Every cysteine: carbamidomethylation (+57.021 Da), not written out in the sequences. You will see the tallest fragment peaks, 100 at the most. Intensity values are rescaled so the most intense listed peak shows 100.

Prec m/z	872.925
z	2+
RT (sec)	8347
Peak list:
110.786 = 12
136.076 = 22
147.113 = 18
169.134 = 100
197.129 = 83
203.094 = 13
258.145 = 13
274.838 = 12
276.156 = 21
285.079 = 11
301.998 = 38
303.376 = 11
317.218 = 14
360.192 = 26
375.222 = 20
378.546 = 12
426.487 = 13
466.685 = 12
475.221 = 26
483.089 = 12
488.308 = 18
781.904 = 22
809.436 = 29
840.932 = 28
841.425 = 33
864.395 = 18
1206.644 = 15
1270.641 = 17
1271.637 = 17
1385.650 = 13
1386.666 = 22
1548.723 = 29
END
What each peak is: 147.113: y(1); 276.156: y(2); 375.222: y(3); 488.308: y(4); 809.436: y(7); 1270.641: y(12); 1385.650: y(13); 1548.723: y(14); 197.129: b(2); 360.192: b(3); 475.221: b(4); 258.145: y(2)-H2O; 1206.644: y(12)-CH4SO; 169.134: a(2); 840.932: precursor-CH4SO^2+; 136.076: Y immonium; 1271.637: y(12) M+1
Assignment: PVYDGGSM(+15.99)ITGYIVEK, probability 0.99
Mods: oxidation on M8 | Calculated mass: 1743.8389 Da | Intensity explained: 66% | Bonds covered: 8 of 15 | Organism: Homo sapiens

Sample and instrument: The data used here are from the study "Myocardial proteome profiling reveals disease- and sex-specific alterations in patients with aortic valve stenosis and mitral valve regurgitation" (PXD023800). Organism of origin: Homo sapiens. Conditions of this sample: run type: pooled QC; method: Q Exactive HF-X, label-free data-dependent acquisition, unfractionated. The enzyme used for digestion was trypsin. Peptides were fragmented with HCD.